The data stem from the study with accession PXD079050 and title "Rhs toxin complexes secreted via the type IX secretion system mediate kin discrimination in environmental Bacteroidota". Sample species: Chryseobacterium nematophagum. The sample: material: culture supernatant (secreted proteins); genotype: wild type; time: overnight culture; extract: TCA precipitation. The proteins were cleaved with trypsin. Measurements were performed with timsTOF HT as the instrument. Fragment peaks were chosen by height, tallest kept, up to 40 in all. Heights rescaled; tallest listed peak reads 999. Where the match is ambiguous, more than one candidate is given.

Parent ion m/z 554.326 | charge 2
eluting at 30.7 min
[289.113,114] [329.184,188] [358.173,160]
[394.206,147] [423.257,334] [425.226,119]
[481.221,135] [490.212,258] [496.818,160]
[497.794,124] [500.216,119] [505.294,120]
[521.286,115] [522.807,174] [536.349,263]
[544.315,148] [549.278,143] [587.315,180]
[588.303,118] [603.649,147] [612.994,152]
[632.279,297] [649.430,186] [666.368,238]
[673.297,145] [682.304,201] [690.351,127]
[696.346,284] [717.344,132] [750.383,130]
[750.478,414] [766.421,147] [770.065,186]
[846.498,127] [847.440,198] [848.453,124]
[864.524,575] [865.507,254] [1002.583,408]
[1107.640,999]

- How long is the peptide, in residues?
  Peptide length = 9 residues.

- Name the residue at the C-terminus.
  Lysine, symbol K.

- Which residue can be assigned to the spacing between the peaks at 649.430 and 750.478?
  The gap amounts to 101.048; the matching residue is threonine (T) at residue mass 101.048.

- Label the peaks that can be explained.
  [(329.184, "int. NTI"), (358.173, "b3"), (423.257, "y3"), (496.818, "y8^2+"), (536.349, "y4"), (649.430, "y5"), (750.478, "y6"), (848.453, "b7"), (864.524, "y7"), (1107.640, "precursor")]

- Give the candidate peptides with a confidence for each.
  DKNTILYIK (99%)